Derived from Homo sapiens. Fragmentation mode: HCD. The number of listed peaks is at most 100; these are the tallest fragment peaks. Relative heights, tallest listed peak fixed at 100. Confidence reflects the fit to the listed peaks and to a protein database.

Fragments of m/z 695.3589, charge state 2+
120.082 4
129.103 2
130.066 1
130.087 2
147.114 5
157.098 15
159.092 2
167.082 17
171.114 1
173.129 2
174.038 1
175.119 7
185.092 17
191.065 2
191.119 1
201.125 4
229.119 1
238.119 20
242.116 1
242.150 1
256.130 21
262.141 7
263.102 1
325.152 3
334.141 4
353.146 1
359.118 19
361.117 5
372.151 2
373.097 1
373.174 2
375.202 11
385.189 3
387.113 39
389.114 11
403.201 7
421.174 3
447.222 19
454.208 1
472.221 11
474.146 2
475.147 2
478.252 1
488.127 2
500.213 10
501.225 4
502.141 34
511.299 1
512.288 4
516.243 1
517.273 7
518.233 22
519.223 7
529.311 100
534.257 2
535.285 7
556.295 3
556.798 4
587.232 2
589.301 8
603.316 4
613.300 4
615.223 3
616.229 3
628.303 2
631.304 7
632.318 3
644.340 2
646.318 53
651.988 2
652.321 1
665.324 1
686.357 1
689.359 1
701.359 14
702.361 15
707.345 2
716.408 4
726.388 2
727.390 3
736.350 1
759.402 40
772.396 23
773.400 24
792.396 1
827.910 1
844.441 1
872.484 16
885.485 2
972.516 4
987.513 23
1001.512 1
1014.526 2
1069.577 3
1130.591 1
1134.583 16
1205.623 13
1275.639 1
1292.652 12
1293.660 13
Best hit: PSAFDILGAAGQDK (99%)
Modifications: none; Mass error: +6.9 ppm; Bonds covered: 11 of 13; Taxon: Homo sapiens; Stretches of unproven order: G11-Q12
Labelled peaks:
- immonium F, 120.082
- y_1-H2O, 129.103
- y_1-NH3, 130.087
- y_1, 147.114
- a_2, 157.098
- b_2-H2O, 167.082
- int(LG), 171.114
- b_2, 185.092
- int(DI-CO), 201.125
- int(DI), 229.119
- b_3-H2O, 238.119
- int(LGA), 242.150
- b_3, 256.130
- y_2, 262.141
- int(FD), 263.102
- int(AFD), 334.141
- int(AGQD), 372.151
- y_3-NH3, 373.174
- a_4, 375.202
- b_4-H2O, 385.189
- b_4, 403.201
- int(SAFD), 421.174
- y_4, 447.222
- b_5-H2O, 500.213
- y_6, 589.301
- y_12^2, 603.316
- b_6-H2O, 613.300
- y_7-H2O, 628.303
- b_6, 631.304
- y_7, 646.318
- precursor-H2O^2, 686.357
- b_7-H2O, 726.388
- y_8, 759.402
- y_9, 872.484
- y_10, 987.513
- y_11, 1134.583
- y_12, 1205.623
- y_13, 1292.652
- y_13+i, 1293.660